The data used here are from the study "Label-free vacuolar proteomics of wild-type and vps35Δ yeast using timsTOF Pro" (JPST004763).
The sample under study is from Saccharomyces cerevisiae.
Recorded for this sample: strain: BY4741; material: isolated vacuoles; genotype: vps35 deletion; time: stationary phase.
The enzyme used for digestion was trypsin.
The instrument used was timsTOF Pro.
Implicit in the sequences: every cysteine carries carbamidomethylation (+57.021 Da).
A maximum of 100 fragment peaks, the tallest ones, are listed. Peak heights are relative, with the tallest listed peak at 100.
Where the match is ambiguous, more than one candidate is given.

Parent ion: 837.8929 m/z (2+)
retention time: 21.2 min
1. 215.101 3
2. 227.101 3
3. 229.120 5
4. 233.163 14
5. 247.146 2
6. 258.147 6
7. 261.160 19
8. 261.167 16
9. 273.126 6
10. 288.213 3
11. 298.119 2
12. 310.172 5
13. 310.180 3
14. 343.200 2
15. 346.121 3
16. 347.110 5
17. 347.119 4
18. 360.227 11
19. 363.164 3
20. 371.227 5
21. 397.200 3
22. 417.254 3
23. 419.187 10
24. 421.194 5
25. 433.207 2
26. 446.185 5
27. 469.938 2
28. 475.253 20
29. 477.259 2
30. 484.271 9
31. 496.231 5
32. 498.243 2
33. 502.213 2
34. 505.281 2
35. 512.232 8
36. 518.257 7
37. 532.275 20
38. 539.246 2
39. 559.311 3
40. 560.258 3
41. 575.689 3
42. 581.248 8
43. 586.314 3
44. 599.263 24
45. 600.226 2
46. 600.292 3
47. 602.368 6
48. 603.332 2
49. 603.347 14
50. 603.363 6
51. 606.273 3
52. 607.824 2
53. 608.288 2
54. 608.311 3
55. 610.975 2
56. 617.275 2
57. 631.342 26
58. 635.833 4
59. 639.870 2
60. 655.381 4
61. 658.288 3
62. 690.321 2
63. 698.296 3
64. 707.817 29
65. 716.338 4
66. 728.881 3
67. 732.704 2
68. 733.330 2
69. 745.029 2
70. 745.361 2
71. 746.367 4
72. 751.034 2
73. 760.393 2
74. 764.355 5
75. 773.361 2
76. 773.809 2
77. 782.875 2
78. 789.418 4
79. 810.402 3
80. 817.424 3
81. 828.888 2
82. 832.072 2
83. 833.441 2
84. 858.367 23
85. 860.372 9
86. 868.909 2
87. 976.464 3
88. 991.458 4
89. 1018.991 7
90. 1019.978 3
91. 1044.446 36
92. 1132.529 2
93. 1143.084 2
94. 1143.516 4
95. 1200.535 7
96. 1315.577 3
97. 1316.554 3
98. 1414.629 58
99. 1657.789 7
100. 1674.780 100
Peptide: FIVDGVWCVSDSYK (0.99)
PTMs: only the fixed ones
Elemental formula: C77H111N17O23S
Calculated monoisotopic mass: 1673.7759 Da
Mass error: -2.8 ppm
Share of listed intensity explained: 63%
Bonds covered: 10 of 13
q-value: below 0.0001
From protein: Cruciform DNA-recognizing protein 1 (CRP1, P38845)
Location: 62-75
Protein's organism: Saccharomyces cerevisiae
Fragment ions:
mz,ion
215.101,int(VD)
233.163,a(2)
261.160,b(2)
310.180,y(2)
347.119,int(WC)
360.227,b(3)
446.185,int(VWC)
475.253,b(4)
512.232,y(4)
532.275,b(5)
581.248,y(5)-H2O
599.263,y(5)
603.347,a(6)
631.342,b(6)
658.288,y(11)^2+
707.817,y(12)^2+
764.355,y(13)^2+
817.424,b(7)
828.888,prec-H2O^2+
858.367,y(7)
1044.446,y(8)
1143.516,y(9)
1200.535,y(10)
1315.577,y(11)
1414.629,y(12)
1674.780,prec